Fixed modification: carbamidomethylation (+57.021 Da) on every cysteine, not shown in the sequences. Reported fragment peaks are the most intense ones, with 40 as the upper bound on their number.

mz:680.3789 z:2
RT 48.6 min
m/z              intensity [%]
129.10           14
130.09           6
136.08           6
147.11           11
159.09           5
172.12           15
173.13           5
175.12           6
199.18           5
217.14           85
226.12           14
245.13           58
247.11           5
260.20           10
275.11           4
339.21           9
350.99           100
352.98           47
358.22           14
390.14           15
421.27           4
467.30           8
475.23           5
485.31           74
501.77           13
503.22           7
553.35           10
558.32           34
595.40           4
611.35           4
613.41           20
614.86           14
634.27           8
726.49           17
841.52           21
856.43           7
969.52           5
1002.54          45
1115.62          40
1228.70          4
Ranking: {"MLLCDIKPQ[+0.9840]IK": "near certain"}
Chemical formula: C60H106N14O17S2
Calculated mass: 1358.7302 Da
Mass error: +9.6 ppm
Matched intensity: 44%
Protein: Retinoic acid early transcript 1E (RAET1E, Q8TD07)
Location: 103-113
Organism: Homo sapiens
Observed mass: 1358.743 Da
Annotation:
  129.10 y1-H2O
  130.09 y1-NH3
  147.11 y1
  217.14 a2
  245.13 b2
  260.20 y2
  358.22 b3
  501.77 y8²⁺
  558.32 y9²⁺
  614.86 y10²⁺
  1002.54 y8
  1115.62 y9

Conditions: Sample species: Homo sapiens. Digestion: trypsin. Fragmentation = HCD.